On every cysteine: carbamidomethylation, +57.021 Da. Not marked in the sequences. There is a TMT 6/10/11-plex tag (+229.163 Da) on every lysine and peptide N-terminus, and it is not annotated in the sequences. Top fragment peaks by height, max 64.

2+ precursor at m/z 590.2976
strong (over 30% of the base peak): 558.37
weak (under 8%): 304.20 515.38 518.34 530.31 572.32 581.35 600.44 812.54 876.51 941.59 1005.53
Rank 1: IQEM(ox)EER
Probability: 0.90
Lower-ranked matches: none found
Error: +0.2 ppm | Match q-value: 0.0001
Labelled peaks: 304.20 is y2 | 572.32 is a3 | 581.35 is prec-H2O(2+) | 600.44 is b3 | 876.51 is b5 | 1005.53 is b6

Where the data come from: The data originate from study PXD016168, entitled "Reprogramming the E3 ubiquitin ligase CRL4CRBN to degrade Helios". The material is from Homo sapiens. Sample details: run type: fraction series; strain: Jurkat; material: cells; health: T-cell acute lymphoblastic leukemia cell line; time: 4 hours; tmt channels: vehicle (DMSO) x3, ALV1 1 µM, ALV2 1 µM; fraction: 14. Digestion enzyme: trypsin. Measured on Orbitrap Fusion Lumos (CID). Low-resolution MS/MS; allow 0.5 m/z on fragment masses.